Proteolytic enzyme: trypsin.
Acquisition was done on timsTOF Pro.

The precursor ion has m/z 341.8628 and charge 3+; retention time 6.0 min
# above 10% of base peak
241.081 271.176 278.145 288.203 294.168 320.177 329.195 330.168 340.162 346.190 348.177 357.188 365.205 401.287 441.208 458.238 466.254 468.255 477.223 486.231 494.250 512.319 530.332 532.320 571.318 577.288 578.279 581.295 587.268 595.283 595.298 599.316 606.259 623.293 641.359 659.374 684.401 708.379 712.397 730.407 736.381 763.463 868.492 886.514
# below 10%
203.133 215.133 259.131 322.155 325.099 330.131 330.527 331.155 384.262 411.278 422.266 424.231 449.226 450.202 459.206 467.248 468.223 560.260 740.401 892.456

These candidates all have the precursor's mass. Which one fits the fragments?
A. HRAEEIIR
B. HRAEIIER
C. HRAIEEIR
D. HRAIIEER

Choose A, HRAEEIIR.

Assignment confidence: secure, 99%
Ion assignments:
y2	288.203
y3	401.287
y4	530.332
y5	659.374
y6	730.407
y7	886.514
b2	294.168
b3	365.205
b4	494.250
b5	623.293
b6	736.381
y2-NH3	271.176
y3-NH3	384.262
y4-H2O	512.319
y5-H2O	641.359
y6-H2O	712.397
y7-H2O	868.492
b3-NH3	348.177
b4-NH3	477.223
b5-NH3	606.259
a4	466.254
a5	595.298
a6	708.379
int AEE	330.131
int RAE	357.188
int RAEE	486.231